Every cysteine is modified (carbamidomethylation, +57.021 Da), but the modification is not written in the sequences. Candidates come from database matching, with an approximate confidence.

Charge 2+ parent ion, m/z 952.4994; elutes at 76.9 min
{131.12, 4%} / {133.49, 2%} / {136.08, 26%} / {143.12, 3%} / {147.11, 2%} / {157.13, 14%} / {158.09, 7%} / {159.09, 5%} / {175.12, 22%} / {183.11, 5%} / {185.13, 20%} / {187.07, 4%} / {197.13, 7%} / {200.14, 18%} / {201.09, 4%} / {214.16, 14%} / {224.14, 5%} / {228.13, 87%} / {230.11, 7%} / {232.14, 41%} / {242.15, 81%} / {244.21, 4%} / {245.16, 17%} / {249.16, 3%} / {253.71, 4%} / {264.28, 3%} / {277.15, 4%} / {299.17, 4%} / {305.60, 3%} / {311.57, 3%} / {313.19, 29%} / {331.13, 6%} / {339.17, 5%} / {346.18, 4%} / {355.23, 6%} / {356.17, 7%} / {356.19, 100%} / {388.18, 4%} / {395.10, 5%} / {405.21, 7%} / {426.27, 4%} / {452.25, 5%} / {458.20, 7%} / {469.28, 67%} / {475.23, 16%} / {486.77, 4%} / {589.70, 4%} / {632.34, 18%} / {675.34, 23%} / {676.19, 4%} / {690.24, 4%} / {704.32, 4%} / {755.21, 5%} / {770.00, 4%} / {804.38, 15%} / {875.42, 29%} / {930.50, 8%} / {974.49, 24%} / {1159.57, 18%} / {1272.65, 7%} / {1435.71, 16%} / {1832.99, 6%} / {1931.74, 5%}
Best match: (carb)-AIQLYLNAVAETVNEGR
Match confidence: strong, 85%
Calculated mass: 1902.9799 Da
Error: +2.3 ppm
Cleavages seen: 12 of 16
Protein: Small ribosomal subunit protein uS2 (rpsB, A0A289GDV8)
Location: 209-225
Taxon: Vibrio anguillarum
Measured neutral mass: 1902.984 Da
Stretches of unproven order: A1-I2, N7-A8, T12-V13, N14-E15
Interpreted peaks:
136.08 imm Y
158.09 y1-NH3
175.12 y1
187.07 internal EG
200.14 a2
201.09 internal AE
214.16 internal IQ-CO
228.13 b2
232.14 y2
242.15 internal IQ
249.16 internal LY-CO
277.15 internal LY
299.17 internal LNA
339.17 b3-NH3
355.23 internal IQL
356.19 b3
405.21 internal QLY
452.25 b4-NH3
458.20 y4-NH3
469.28 b4
475.23 y4
632.34 b5
675.34 y6
804.38 y7
875.42 y8
930.50 b8
974.49 y9
1159.57 y11
1272.65 y12
1435.71 y13

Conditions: Sample origin: Vibrio anguillarum. Proteins were digested with trypsin. Instrument: Q Exactive; fragmentation: HCD.